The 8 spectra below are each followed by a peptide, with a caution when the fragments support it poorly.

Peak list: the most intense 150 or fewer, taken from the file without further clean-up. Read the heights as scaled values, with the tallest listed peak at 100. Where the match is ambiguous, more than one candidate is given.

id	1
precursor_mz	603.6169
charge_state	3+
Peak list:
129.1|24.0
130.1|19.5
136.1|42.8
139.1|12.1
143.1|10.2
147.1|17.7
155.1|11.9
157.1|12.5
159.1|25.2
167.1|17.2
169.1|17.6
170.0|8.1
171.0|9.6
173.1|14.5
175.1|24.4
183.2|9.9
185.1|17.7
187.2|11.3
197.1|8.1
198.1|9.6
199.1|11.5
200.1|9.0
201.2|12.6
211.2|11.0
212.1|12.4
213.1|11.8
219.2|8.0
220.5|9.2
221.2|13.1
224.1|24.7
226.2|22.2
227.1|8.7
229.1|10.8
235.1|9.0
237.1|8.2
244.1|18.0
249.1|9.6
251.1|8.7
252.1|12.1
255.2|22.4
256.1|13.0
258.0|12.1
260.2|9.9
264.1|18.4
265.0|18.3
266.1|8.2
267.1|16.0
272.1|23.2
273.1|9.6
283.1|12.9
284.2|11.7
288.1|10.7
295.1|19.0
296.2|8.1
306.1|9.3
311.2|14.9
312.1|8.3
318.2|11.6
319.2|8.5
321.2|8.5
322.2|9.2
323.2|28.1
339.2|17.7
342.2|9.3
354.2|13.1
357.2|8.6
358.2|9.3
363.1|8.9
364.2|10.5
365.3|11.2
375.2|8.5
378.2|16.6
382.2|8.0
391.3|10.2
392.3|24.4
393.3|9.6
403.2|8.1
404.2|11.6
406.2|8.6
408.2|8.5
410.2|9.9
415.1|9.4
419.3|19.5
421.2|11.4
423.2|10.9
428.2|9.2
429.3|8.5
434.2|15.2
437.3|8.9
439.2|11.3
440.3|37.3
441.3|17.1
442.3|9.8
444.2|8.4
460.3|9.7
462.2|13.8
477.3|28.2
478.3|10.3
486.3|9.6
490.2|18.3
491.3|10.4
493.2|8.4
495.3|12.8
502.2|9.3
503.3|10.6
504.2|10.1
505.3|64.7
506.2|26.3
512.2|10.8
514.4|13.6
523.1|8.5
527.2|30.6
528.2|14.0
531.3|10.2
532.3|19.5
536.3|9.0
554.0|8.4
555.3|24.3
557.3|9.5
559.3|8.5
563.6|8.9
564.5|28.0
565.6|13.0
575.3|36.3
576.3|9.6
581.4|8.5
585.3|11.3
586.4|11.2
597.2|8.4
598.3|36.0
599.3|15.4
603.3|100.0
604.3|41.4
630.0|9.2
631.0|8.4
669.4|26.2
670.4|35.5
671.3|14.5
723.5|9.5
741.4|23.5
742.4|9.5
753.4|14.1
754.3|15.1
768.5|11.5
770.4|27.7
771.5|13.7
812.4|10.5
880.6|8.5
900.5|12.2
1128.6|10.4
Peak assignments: none made
Interpretation: unidentified

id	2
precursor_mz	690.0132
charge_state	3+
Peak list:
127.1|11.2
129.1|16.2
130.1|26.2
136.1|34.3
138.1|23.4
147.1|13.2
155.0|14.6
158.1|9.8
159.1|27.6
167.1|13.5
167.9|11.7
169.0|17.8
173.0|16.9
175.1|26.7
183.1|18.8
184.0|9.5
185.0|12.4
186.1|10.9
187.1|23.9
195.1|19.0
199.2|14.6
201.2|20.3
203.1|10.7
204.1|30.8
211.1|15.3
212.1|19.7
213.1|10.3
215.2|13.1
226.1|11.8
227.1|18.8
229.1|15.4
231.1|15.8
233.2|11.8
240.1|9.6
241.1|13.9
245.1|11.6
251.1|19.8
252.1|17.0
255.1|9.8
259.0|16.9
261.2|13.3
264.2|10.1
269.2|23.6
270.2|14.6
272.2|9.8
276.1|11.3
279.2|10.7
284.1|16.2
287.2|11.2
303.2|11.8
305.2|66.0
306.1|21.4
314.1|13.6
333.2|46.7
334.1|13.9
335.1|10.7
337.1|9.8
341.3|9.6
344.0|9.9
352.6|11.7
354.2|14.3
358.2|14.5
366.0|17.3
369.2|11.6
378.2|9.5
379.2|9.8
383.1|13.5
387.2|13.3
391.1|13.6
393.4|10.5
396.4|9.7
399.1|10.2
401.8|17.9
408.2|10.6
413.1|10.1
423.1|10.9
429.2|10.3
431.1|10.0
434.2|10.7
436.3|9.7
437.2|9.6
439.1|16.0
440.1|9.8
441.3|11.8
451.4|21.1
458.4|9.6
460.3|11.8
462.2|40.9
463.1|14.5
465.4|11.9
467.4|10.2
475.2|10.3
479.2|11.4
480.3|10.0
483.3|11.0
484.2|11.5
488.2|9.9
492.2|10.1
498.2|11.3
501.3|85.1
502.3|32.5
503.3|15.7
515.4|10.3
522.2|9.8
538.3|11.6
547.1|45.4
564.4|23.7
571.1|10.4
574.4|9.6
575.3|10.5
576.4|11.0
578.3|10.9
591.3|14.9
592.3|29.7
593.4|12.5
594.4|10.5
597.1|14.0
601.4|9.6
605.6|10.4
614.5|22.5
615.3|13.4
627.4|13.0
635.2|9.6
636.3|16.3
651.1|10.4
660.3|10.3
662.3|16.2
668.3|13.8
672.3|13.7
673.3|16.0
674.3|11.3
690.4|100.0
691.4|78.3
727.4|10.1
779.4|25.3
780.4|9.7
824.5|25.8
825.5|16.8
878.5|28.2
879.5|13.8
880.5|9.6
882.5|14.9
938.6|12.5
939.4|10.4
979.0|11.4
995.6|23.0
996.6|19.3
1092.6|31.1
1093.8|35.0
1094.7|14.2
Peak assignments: {"175.1": "y1", "303.2": "y3", "501.3": "y5", "824.5": "y8", "938.6": "y10", "995.6": "y11", "1092.6": "y12", "547.1": "y12^2+", "378.2": "b3", "475.2": "b4", "215.2": "y2-NH3", "483.3": "y5-H2O", "183.1": "b2-H3PO4", "434.2": "b5-H3PO4", "578.3": "b7-H3PO4", "779.4": "b10-H3PO4", "878.5": "b11-H3PO4", "502.3": "y5 iso1", "780.4": "b10-H3PO4 iso1", "825.5": "y8 iso1", "879.5": "b11-H3PO4 iso1"}
Interpretation: LS[Phospho]PPGGSGSGVPGGGPLLPTAGR, tentative / LSPPGGS[Phospho]GSGVPGGGPLLPTAGR, speculative / LSPPGGSGS[Phospho]GVPGGGPLLPTAGR, speculative
These differ only in where the modification sits.
Source protein: Neuroligin-2 (Nlgn2, Q69ZK9)
Protein's organism: Mus musculus

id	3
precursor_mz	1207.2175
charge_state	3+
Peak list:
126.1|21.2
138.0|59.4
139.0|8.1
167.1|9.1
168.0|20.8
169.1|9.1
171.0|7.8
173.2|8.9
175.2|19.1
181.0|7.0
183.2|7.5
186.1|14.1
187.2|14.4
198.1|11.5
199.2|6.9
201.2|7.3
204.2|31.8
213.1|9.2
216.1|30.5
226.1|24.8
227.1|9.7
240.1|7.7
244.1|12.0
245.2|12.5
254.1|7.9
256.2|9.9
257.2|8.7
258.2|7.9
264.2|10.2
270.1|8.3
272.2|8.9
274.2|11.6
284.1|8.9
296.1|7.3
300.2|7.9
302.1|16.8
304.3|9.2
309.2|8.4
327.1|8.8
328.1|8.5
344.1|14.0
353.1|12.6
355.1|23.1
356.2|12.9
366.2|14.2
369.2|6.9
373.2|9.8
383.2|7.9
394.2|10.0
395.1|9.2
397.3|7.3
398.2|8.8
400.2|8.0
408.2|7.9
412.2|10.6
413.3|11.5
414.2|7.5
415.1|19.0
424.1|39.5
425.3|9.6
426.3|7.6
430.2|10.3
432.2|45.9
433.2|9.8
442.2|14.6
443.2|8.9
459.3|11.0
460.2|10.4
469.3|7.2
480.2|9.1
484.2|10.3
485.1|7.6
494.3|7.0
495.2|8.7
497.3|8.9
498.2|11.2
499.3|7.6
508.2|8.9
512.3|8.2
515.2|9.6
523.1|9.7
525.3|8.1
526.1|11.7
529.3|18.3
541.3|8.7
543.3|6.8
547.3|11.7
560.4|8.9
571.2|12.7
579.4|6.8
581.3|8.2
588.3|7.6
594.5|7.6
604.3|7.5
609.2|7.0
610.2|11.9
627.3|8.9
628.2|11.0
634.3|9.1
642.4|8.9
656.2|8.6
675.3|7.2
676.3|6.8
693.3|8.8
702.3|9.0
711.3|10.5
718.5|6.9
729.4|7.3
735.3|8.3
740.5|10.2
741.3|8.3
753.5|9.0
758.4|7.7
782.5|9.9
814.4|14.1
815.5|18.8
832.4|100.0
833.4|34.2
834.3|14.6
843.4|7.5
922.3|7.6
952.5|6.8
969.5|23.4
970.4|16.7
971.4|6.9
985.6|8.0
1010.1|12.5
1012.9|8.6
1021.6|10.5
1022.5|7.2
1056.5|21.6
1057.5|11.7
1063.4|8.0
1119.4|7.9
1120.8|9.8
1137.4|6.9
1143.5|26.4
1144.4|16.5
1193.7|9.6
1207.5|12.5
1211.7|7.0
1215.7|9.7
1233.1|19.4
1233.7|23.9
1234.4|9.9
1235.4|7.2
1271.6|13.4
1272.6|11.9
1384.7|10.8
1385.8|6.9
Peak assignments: {"175.2": "y1", "304.3": "y2", "432.2": "y3", "547.3": "y4", "634.3": "y5", "735.3": "y6", "832.4": "y7", "969.5": "y8", "1056.5": "y9", "1143.5": "y10", "1271.6": "y11", "1384.7": "y12", "216.1": "b2", "344.1": "b3", "459.3": "b4", "588.3": "b5", "758.4": "b7", "814.4": "y7-H2O", "952.5": "y8-NH3", "198.1": "b2-H2O", "327.1": "b3-NH3", "571.2": "b5-NH3", "627.3": "b6-H2O", "628.2": "b6-NH3", "1233.7": "y22^2+ or b24-H3PO4^2+", "433.2": "y3 iso1", "833.4": "y7 iso1", "970.4": "y8 iso1", "1144.4": "y10 iso1", "1272.6": "y11 iso1", "1385.8": "y12 iso1"}
Interpretation: SQQDEGIVTVPQESPTASS[Phospho]LTLQSSHPTSDQER, speculative / SQQDEGIVTVPQESPTASSLT[Phospho]LQSSHPTSDQER, speculative / SQQDEGIVTVPQES[Phospho]PTASSLTLQSSHPTSDQER, speculative / SQQDEGIVTVPQESPTAS[Phospho]SLTLQSSHPTSDQER, speculative
These differ only in where the modification sits.
Source protein: NAC-alpha domain-containing protein 1 (Nacad, Q5SWP3)
Protein's organism: Mus musculus

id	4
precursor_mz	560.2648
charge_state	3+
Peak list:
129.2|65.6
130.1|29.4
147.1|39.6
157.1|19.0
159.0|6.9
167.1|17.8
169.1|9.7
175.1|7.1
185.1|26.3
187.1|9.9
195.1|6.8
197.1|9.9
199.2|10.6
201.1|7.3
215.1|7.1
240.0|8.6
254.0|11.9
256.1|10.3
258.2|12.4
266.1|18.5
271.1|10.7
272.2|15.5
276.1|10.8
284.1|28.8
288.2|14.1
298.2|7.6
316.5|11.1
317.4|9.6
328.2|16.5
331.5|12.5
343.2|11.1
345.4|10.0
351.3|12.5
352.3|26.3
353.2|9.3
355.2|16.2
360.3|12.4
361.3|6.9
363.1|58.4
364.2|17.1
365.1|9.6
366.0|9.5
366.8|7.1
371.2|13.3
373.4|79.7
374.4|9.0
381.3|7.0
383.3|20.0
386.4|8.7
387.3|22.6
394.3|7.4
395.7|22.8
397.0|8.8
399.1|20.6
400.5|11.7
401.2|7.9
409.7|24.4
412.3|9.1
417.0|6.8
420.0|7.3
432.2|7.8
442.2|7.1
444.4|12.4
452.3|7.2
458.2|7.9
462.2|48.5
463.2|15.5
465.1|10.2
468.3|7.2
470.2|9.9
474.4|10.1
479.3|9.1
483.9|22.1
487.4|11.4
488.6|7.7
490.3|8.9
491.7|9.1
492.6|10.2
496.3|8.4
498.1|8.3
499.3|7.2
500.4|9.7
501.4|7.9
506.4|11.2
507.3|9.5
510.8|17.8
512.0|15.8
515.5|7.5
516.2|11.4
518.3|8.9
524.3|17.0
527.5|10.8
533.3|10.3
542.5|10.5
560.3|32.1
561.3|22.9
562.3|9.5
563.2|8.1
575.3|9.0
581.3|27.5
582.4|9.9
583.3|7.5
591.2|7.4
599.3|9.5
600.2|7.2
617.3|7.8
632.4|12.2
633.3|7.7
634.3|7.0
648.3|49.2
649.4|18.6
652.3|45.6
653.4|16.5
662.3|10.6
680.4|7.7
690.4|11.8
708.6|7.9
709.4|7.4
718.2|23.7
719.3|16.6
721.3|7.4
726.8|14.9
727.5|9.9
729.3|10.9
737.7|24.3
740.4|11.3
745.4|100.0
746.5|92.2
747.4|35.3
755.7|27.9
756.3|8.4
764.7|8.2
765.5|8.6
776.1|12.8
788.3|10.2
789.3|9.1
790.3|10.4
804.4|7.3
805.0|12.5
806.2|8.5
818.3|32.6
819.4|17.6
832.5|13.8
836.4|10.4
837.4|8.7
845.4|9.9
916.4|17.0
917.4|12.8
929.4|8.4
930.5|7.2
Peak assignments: {"147.1": "y1", "276.1": "y2", "363.1": "y3", "462.2": "y4", "648.3": "y6", "745.4": "y7", "373.4": "y7^2+", "832.5": "y8", "929.4": "y9", "776.1": "y15^2+", "804.4": "y16^2+", "129.2": "b2", "399.1": "b5", "496.3": "b6", "516.2": "b11^2+", "258.2": "y2-H2O", "652.3": "b8-H3PO4", "836.4": "b10-H3PO4", "215.1": "a4", "364.2": "y3 iso1", "463.2": "y4 iso1", "649.4": "y6 iso1"}
Interpretation: AGGGRPSS[Phospho]PSPSVVSEK, fair / AGGGRPS[Phospho]SPSPSVVSEK, speculative
These differ only in where the modification sits.
Source protein: Calcium-dependent secretion activator 1 (Cadps, Q80TJ1)
Protein's organism: Mus musculus

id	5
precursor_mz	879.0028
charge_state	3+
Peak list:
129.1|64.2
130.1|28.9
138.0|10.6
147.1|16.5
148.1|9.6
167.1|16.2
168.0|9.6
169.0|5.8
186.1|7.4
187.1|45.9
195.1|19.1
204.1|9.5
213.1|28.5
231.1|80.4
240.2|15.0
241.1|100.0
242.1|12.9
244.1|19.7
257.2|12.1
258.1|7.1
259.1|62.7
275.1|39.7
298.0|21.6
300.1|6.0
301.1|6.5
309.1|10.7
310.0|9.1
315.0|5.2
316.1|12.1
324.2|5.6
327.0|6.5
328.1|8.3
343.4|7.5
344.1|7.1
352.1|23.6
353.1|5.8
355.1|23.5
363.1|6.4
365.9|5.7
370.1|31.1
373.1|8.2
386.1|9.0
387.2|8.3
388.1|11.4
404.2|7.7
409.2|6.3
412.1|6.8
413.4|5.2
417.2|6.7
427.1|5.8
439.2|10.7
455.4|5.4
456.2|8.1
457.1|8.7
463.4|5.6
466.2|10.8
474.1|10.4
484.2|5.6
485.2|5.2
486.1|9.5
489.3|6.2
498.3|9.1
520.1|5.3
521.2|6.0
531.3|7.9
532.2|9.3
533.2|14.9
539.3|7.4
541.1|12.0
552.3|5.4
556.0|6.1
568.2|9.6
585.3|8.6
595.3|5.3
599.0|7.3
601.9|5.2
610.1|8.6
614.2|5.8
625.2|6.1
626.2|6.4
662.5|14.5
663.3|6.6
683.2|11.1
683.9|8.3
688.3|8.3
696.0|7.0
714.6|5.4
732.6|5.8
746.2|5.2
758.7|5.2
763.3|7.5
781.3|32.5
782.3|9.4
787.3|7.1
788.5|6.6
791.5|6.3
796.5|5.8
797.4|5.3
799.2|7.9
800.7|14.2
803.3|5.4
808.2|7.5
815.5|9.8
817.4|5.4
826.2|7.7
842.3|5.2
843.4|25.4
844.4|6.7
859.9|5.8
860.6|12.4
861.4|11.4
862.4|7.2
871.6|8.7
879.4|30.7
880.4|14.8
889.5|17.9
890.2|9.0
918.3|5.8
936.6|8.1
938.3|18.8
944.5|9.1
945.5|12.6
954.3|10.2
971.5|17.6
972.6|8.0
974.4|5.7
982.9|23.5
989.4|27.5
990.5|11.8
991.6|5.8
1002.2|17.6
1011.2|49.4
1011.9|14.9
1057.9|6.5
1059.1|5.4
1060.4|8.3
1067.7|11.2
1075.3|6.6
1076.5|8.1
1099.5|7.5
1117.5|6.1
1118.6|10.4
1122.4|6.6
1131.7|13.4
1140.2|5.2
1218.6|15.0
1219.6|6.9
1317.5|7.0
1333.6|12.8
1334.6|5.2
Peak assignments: {"147.1": "y1", "275.1": "y2", "404.2": "y3", "533.2": "y4", "662.5": "y5", "791.5": "y6", "781.3": "y12^2+", "1060.4": "y18^2+", "259.1": "b2", "388.1": "b3", "1075.3": "b10", "129.1": "y1-H2O", "257.2": "y2-H2O", "386.1": "y3-H2O", "989.4": "y8-H2O", "1117.5": "y9-H2O", "1218.6": "y10-H3PO4", "1333.6": "y11-H3PO4", "796.5": "y13-H3PO4^2+", "889.5": "y15-H3PO4^2+", "1011.2": "y18-H3PO4^2+", "241.1": "b2-H2O", "370.1": "b3-H2O", "799.2": "b8-H2O", "1067.7": "b19-H3PO4^2+", "231.1": "a2", "938.3": "y15^2+ or b17-H3PO4^2+", "663.3": "y5 iso1", "990.5": "y8-H2O iso1", "1219.6": "y10-H3PO4 iso1", "1334.6": "y11-H3PO4 iso1"}
Interpretation: EEEEGGEGEEEDT[Phospho]KESEEEEKK, tentative / EEEEGGEGEEEDTKES[Phospho]EEEEKK, tentative
These differ only in where the modification sits.
Source protein: Neurofilament light polypeptide (Nefl, P08551)
Protein's organism: Mus musculus

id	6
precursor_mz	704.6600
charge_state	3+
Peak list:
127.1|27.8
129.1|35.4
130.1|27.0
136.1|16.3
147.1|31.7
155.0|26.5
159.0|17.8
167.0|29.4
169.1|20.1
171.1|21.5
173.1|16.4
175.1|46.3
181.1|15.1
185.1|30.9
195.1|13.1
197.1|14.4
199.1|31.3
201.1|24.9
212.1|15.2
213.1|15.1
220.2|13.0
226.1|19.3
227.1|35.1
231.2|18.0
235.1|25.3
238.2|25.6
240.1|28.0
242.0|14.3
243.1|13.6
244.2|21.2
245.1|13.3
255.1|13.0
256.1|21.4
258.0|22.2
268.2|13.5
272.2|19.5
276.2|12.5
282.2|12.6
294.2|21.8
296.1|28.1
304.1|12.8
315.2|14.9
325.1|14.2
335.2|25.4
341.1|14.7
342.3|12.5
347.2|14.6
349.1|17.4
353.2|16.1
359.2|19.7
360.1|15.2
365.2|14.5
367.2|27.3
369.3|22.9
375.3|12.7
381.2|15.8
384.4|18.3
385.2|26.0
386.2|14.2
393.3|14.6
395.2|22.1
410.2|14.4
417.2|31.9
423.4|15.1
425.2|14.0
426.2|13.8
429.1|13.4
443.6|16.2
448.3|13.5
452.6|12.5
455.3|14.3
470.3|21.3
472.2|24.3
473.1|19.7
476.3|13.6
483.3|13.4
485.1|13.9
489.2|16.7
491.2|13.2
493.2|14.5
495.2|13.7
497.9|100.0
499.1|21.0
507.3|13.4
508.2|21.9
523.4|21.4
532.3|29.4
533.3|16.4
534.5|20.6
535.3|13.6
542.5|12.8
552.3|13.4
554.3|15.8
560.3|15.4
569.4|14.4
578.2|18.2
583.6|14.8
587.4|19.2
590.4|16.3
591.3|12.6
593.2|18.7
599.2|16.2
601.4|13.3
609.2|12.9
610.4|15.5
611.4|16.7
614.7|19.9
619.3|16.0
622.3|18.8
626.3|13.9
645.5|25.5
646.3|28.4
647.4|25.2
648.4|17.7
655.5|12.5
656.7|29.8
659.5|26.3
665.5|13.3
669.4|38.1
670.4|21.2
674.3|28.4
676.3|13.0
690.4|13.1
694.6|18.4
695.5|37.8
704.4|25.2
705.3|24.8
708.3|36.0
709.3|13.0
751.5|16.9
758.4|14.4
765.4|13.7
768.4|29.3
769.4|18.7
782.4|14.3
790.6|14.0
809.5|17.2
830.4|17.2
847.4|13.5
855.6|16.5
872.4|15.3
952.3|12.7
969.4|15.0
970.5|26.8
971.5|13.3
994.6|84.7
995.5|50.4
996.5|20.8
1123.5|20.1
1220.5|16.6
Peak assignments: {"175.1": "y1", "304.1": "y2", "417.2": "y3", "532.3": "y4", "669.4": "y5", "768.4": "y6", "994.6": "y8", "497.9": "y8^2+", "1123.5": "y9", "1220.5": "y10", "155.0": "b2", "256.1": "b3", "385.2": "b4", "626.3": "b6", "969.4": "b17^2+", "238.2": "b3-H2O", "367.2": "b4-H2O", "127.1": "a2", "495.2": "b5-H2O or b9^2+", "670.4": "y5 iso1", "769.4": "y6 iso1", "995.5": "y8 iso1"}
Interpretation: GPTEQLVS[Phospho]PEPEVHDIER, firm
Source protein: Protein phosphatase 1A (Ppm1a, P49443)
Protein's organism: Mus musculus
Stretches of unproven order: G1-P2, Q5-L6, V7-S8, P11-E12

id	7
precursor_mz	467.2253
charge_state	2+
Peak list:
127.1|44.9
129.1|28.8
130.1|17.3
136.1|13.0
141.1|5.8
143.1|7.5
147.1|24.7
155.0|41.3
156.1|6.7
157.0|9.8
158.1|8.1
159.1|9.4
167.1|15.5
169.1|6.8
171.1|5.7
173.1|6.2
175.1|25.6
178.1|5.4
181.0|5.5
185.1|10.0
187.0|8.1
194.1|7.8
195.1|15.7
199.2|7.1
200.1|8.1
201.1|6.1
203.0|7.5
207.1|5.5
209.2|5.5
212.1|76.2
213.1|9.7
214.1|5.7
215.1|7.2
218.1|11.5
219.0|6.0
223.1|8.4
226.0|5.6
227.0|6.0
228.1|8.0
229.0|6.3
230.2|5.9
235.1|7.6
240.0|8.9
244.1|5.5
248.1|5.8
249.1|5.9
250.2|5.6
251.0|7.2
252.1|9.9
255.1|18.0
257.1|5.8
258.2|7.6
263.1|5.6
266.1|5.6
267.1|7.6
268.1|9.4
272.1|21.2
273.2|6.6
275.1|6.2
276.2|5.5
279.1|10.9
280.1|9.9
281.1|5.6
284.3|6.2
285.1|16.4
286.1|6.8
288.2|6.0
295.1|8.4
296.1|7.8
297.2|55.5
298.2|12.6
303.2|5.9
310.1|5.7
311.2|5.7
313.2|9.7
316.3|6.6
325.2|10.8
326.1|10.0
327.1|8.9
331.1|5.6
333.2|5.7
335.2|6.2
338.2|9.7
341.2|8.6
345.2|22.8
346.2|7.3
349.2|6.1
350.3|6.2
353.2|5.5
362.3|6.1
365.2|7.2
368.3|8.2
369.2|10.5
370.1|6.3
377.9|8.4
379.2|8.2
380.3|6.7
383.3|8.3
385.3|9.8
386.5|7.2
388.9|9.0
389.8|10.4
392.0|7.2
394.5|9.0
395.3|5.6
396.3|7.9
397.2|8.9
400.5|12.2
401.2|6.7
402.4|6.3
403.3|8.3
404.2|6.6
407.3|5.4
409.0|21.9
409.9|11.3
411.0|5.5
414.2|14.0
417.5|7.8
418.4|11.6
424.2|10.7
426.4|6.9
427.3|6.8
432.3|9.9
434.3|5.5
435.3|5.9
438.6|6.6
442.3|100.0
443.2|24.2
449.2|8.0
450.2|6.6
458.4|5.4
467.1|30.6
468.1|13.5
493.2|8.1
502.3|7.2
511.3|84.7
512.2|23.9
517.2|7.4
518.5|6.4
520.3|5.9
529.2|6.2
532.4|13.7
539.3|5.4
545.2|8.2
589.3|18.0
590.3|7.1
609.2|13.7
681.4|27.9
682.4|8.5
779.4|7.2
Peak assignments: {"147.1": "y1", "248.1": "y2", "345.2": "y3", "512.2": "y4", "609.2": "y5", "779.4": "y7", "155.0": "b2", "212.1": "b3", "325.2": "b4", "129.1": "y1-H2O", "414.2": "y4-H3PO4", "511.3": "y5-H3PO4", "681.4": "y7-H3PO4", "194.1": "b3-H2O", "127.1": "a2", "418.4": "precursor-H3PO4^2+", "682.4": "y7-H3PO4 iso1"}
Interpretation: GPGLPS[Phospho]PTK, firm
Source protein: Rho GTPase-activating protein 31 (Arhgap31, A6X8Z5)
Protein's organism: Mus musculus
Stretches of unproven order: G1-P2

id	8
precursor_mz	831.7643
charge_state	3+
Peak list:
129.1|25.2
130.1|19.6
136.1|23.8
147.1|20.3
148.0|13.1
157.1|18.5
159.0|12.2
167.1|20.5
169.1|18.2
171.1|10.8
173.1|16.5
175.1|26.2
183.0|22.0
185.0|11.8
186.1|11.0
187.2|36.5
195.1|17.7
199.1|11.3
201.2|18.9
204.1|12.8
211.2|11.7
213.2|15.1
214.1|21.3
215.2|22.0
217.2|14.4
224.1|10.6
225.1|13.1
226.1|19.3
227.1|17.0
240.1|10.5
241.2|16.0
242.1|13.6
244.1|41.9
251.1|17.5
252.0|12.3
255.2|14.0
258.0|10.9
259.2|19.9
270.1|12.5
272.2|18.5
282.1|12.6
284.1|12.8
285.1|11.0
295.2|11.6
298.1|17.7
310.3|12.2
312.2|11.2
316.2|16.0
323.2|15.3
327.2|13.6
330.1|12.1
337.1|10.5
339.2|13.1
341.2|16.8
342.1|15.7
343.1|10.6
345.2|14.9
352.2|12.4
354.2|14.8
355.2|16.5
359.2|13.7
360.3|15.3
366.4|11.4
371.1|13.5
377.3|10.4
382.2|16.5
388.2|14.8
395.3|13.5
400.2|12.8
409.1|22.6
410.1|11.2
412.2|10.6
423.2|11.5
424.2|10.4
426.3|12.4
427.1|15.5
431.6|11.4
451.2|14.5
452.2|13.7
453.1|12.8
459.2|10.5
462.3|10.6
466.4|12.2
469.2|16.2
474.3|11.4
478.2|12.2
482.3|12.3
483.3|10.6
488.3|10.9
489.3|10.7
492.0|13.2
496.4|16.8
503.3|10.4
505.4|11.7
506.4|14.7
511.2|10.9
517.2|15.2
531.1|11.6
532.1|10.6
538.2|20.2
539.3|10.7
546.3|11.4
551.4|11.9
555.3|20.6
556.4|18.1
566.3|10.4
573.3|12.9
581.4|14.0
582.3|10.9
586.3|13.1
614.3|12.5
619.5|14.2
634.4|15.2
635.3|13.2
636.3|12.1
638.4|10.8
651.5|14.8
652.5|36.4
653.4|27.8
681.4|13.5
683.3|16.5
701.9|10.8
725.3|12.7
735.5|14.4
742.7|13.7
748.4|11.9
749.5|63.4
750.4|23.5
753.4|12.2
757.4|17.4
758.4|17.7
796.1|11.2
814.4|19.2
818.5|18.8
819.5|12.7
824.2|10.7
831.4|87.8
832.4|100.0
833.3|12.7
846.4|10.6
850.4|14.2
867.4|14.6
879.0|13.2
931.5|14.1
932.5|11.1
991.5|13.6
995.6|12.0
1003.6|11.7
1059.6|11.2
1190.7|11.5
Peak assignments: {"147.1": "y1", "244.1": "y2", "345.2": "y3", "555.3": "y5", "652.5": "y6", "749.5": "y7", "814.4": "y15^2+", "215.2": "b2", "312.2": "b3", "459.2": "b4", "683.3": "b6", "867.4": "b8", "129.1": "y1-H2O", "226.1": "y2-H2O", "634.4": "y6-H2O", "818.5": "y8-H3PO4", "931.5": "y9-H3PO4", "1059.6": "b10-H2O", "187.2": "a2", "1190.7": "y22^2+ or y12-H3PO4", "750.4": "y7 iso1", "819.5": "y8-H3PO4 iso1"}
Interpretation: LTPFHSPSPLQSTALS[Phospho]PPPLTPK, good
Source protein: Dedicator of cytokinesis protein 5 (Dock5, B2RY04)
Protein's organism: Mus musculus
Stretches of unproven order: L1-T2, H5-S6, P7-S8, P9-S16, P19-L20

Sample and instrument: organism=Mus musculus. Acquired on Orbitrap Fusion Lumos. Expect fragment mass errors of up to 0.5 m/z.